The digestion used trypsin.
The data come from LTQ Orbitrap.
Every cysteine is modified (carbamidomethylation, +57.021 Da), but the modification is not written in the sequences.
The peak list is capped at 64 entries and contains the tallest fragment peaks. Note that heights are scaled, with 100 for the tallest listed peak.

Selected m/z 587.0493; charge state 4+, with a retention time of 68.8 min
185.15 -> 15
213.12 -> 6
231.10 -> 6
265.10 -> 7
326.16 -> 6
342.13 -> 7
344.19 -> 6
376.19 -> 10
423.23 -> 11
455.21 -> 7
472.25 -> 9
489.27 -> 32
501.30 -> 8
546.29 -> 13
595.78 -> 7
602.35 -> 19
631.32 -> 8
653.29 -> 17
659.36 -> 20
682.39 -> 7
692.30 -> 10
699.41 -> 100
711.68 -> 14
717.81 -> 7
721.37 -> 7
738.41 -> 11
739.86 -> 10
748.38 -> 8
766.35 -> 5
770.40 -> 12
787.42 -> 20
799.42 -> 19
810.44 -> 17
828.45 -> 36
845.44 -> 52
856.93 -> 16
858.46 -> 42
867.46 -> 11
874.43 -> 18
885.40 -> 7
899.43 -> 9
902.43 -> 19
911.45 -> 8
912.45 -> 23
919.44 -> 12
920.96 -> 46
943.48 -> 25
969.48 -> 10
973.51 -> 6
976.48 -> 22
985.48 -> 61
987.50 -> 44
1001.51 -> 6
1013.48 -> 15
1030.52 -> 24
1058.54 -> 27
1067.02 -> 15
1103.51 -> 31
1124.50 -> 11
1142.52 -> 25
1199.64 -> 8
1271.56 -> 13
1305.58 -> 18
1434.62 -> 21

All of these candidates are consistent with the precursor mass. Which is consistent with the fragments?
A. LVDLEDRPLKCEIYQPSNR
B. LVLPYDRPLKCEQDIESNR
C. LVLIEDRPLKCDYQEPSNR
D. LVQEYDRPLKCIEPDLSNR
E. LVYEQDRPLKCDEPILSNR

E
Matched b and y ions by option: 3 for A, 3 for B, 3 for C, 11 for D and 16 for E.

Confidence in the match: 99%
Assigned peaks: 376.19 is y3 | 455.21 is DEPI internal | 472.25 is y8 2+ | 489.27 is y4 | 602.35 is y5 | 682.39 is y6-NH3 | 699.41 is y6 | 711.68 is y17 3+ | 721.37 is y12 2+ | 799.42 is y13 2+ | 810.44 is y7-H2O | 828.45 is y7 | 856.93 is y14 2+ | 912.45 is y15-NH3 2+ | 920.96 is y15 2+ | 943.48 is y8 | 973.51 is a8 | 976.48 is y16-H2O 2+ | 985.48 is y16 2+ | 1001.51 is b8 | 1067.02 is y17 2+ | 1103.51 is y9